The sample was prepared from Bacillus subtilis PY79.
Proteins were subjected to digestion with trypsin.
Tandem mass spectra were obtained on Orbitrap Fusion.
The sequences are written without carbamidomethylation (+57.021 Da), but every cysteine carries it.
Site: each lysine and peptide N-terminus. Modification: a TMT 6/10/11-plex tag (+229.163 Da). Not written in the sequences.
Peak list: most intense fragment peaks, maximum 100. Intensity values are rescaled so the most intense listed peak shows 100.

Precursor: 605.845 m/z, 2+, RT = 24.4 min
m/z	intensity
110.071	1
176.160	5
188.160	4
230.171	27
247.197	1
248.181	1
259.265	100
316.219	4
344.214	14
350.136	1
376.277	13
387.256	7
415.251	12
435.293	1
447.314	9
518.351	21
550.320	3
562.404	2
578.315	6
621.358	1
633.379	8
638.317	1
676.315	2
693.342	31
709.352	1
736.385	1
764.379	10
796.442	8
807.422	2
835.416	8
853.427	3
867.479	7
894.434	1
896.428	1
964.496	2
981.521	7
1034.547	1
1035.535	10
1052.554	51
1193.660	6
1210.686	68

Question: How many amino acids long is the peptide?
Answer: Residues: 7.

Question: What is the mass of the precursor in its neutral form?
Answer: Mass (neutral) 1209.675 Da, computed as (m/z − 1.00728) × 2.

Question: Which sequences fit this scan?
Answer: NAYDAAK
Confidence: 0.99

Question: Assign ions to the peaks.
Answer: 230.171 -> cleaved tag; 316.219 -> a(1); 344.214 -> b(1); 350.136 -> int(AYD); 376.277 -> y(1); 387.256 -> a(2); 415.251 -> b(2); 447.314 -> y(2); 518.351 -> y(3); 550.320 -> a(3); 578.315 -> b(3); 633.379 -> y(4); 676.315 -> b(4)-NH3; 693.342 -> b(4); 736.385 -> a(5); 764.379 -> b(5); 796.442 -> y(5); 807.422 -> a(6); 835.416 -> b(6); 867.479 -> y(6); 1210.686 -> prec

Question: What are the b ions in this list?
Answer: b1, b2, b3, b4, b5 and b6.

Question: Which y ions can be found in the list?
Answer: y1, y2, y3, y4, y5 and y6.

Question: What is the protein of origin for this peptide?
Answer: Purine nucleoside phosphorylase DeoD-type (deoD, O34925), residues 136 to 142.

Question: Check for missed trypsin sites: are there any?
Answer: Count: 0.